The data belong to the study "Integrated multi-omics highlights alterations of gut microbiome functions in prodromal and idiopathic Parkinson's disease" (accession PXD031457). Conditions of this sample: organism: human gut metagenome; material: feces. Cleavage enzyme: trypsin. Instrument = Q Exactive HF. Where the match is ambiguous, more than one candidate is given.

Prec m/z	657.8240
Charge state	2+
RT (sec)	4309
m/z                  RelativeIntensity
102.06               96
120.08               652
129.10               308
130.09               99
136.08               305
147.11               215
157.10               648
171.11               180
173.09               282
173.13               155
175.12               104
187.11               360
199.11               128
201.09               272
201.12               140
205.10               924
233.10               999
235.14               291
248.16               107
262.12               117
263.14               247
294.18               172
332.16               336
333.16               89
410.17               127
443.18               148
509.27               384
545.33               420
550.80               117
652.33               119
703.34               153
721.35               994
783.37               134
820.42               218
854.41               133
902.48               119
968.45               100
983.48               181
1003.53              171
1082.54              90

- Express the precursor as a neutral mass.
  1313.633 Da, i.e. (m/z − 1.00728) × 2.

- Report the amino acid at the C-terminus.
  It is lysine (K).

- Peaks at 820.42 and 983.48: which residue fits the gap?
  Between the peaks lies a gap of 163.06, matching tyrosine (Y), for which the residue mass is 163.06.

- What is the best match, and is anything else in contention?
  TMVYVPDGGTFK - very high

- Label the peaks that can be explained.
  120.08 → F immonium
129.10 → y1-H2O
130.09 → y1-NH3
136.08 → Y immonium
147.11 → y1
205.10 → a2
233.10 → b2
235.14 → int. VY-CO
263.14 → int. VY
294.18 → y2
332.16 → b3
509.27 → y5
703.34 → y7-H2O
721.35 → y7
820.42 → y8
983.48 → y9
1082.54 → y10

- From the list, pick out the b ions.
  b2 and b3.